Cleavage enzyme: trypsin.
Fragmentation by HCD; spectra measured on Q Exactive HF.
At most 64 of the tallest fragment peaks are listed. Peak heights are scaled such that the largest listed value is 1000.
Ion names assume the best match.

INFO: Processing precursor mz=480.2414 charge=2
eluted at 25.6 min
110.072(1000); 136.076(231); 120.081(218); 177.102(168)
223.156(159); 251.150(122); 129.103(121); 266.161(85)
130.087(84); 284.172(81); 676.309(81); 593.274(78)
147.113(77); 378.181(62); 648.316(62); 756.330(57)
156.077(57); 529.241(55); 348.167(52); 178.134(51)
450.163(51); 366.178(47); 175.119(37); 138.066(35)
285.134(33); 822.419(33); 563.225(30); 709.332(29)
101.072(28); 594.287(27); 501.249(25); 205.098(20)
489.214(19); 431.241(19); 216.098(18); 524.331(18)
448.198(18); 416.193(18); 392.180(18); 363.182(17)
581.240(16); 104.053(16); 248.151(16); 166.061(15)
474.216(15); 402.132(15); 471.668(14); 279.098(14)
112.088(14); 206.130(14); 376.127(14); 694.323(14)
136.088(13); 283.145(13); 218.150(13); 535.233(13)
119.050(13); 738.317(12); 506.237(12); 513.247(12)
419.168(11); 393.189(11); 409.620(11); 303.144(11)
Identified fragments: 110.072 [H immonium], 136.076 [Y immonium], 120.081 [F immonium], 223.156 [a2], 251.150 [b2], 129.103 [y1-H2O], 266.161 [y2-H2O], 130.087 [y1-NH3], 284.172 [y2], 676.309 [b5], 147.113 [y1], 648.316 [a5], 529.241 [b4], 348.167 [b3-H2O], 366.178 [b3], 285.134 [internal FH], 822.419 [y6], 563.225 [internal DYFH], 709.332 [y5], 501.249 [a4], 431.241 [y3], 448.198 [internal YFH], 392.180 [internal LDY], 279.098 [internal DY]
Putative peptide: HLDYFHK
How sure: 99%
Calculated monoisotopic mass: 958.4661 Da | Precursor mass error: +2.2 ppm | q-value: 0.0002 | Observed mass: 958.468 Da | Order taken from the database: none